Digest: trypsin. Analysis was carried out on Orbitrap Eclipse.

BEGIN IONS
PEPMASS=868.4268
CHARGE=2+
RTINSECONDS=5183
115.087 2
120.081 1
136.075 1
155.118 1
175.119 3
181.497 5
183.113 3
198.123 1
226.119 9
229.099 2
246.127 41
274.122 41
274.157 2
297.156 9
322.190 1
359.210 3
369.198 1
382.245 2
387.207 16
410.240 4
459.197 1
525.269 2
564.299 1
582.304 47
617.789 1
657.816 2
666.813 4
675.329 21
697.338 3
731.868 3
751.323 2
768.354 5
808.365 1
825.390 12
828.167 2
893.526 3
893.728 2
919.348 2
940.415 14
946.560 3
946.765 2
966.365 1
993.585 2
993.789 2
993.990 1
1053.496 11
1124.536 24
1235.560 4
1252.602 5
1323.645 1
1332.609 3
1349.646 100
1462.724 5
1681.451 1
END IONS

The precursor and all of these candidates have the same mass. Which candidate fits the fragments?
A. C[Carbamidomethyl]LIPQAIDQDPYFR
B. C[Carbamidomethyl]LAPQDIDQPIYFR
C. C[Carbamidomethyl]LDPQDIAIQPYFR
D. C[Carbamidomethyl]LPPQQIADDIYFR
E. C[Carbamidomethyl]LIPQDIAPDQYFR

A, i.e. C[Carbamidomethyl]LIPQAIDQDPYFR. Matched ions (b and y): 14 for A, 5 for B, 6 for C, 5 for D and 11 for E.

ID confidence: secure
Marked peaks:
y1: 175.119
y2: 322.190
y4: 582.304
y6: 825.390
y7: 940.415
y8: 1053.496
y9: 1124.536
y10: 1252.602
y11: 1349.646
y11(2+): 675.329
y12: 1462.724
y12(2+): 731.868
b2: 274.122
b3: 387.207
y6-NH3: 808.365
y10-NH3: 1235.560
y11-NH3(2+): 666.813
b3-H2O: 369.198
a2: 246.127
a3: 359.210
int PQ-CO: 198.123
int PQ: 226.119
int PQA: 297.156
int IPQA: 410.240
int PQAID: 525.269
imm F: 120.081
imm Y: 136.075